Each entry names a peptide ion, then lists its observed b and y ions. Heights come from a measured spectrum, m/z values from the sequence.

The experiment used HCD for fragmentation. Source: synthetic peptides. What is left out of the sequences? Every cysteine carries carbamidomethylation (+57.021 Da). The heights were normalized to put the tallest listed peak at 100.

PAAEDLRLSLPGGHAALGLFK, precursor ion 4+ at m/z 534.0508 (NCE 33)
    147.113(22) y1
    169.097(22) b2
    240.134(8) b3
    294.181(17) y2
    369.177(4) b4
    377.198(1) b7^2+
    407.265(2) y3
    428.756(12) y8^2+
    457.266(5) y9^2+
    464.287(8) y4
    472.253(16) b14^3+
    477.256(4) b9^2+
    484.204(28) b5
    485.777(2) y10^2+
    495.932(15) b15^3+
    519.611(12) b16^3+
    533.798(7) b10^2+
    534.303(100) y11^2+
    550.667(59) y16^3+
    557.306(4) b17^3+
    576.313(15) b18^3+
    577.371(7) y5
    589.009(2) y17^3+
    590.846(1) y12^2+
    610.835(2) b12^2+
    632.023(5) y18^3+
    639.346(9) b13^2+
    648.408(18) y6
    655.702(32) y19^3+
    679.381(40) y20^3+
    690.904(1) y14^2+
    707.875(3) b14^2+
    719.445(25) y7
    743.394(3) b15^2+
    778.913(3) b16^2+
    863.965(6) b18^2+
    883.010(2) y17^2+
    913.525(1) y9
    920.507(2) b19^2+
    947.531(2) y18^2+
    953.505(2) b9
    970.547(7) y10
    1066.589(4) b10
    1067.600(6) y11

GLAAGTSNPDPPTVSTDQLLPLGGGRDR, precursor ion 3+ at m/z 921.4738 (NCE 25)
    171.113(5) b2
    175.119(6) y1
    242.150(10) b3
    313.187(3) b4
    370.208(2) b5
    414.228(5) y8^2+
    470.770(2) y9^2+
    471.256(2) b6
    672.331(2) b8
    792.429(2) y15^2+
    884.411(2) b10
    940.005(100) y18^2+
    997.519(4) y19^2+
    1046.045(31) y20^2+
    1103.067(5) y21^2+
    1146.583(11) y22^2+
    1197.106(5) y23^2+
    1225.617(7) y24^2+
    1261.136(3) y25^2+

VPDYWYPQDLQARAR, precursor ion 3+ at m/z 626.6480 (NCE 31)
    175.119(6) y1
    197.128(7) b2
    312.155(8) b3
    357.722(18) y6^2+
    415.236(1) y7^2+
    473.294(1) y4
    475.219(3) b4
    479.265(1) y8^2+
    527.791(87) y9^2+
    609.323(81) y10^2+
    661.298(2) b5
    702.363(83) y11^2+
    714.437(9) y6
    783.894(84) y12^2+
    824.361(3) b6
    841.408(100) y13^2+
    889.934(40) y14^2+
    1054.575(4) y9

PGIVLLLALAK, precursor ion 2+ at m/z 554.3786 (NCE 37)
    147.113(20) y1
    155.081(100) b2
    218.150(26) y2
    268.166(69) b3
    331.234(19) y3
    367.234(23) b4
    402.271(23) y4
    480.318(13) b5
    515.355(22) y5
    593.402(17) b6
    628.439(26) y6
    706.486(5) b7
    741.523(44) y7
    777.523(4) b8
    840.592(40) y8
    953.676(4) y9
    1010.697(25) y10